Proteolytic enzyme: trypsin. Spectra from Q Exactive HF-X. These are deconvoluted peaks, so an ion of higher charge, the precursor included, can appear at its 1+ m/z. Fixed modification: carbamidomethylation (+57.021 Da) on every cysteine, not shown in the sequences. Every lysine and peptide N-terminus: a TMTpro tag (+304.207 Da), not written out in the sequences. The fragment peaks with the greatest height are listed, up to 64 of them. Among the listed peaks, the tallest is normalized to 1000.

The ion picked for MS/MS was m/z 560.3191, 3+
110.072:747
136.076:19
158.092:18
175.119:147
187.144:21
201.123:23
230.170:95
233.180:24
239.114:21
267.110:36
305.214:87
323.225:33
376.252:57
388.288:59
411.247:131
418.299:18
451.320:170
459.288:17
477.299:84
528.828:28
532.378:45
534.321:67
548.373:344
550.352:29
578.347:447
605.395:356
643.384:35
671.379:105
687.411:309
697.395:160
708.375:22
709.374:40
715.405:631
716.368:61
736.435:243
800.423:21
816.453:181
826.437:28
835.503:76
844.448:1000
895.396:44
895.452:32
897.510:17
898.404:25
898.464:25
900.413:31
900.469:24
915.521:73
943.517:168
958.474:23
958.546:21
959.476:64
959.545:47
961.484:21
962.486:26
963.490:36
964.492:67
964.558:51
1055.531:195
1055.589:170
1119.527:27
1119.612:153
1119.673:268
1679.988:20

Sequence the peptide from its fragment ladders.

A neutral mass of 1677.935 Da follows from the precursor at m/z 560.3191 with charge 3+.

Stepping through the y ions from the C-terminus, beginning from water plus a proton (19.018):
y1 451.320: +432.302 = K(+304.21)
y2 548.373: +97.053 = P
y3 605.395: +57.022 = G
y4 736.435: +131.040 = M
y5 835.503: +99.068 = V
Taking the last y ion from MH+ leaves 843.44 = an unread stretch

Start at 1.007 (a proton) and follow the b series from the N-terminus:
b1 376.252: +375.245 = A with the terminal +304.21
b2 477.299: +101.047 = T
b3 578.347: +101.048 = T
b4 715.405: +137.058 = H
b5 844.448: +129.043 = E
b6 943.517: +99.069 = V

Peptide match ATTHEVMGPK; calc. mass 1677.937 Da.

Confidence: 99%
Explained peaks:
- 110.072: imm H
- 239.114: int. TH
- 267.110: int. HE
- 305.214: tag ion
- 376.252: b1
- 451.320: y1
- 459.288: b2-H2O
- 477.299: b2
- 548.373: y2
- 550.352: a3
- 578.347: b3
- 605.395: y3
- 687.411: a4
- 697.395: b4-H2O
- 715.405: b4
- 736.435: y4
- 816.453: a5
- 826.437: b5-H2O
- 835.503: y5
- 844.448: b5
- 915.521: a6
- 943.517: b6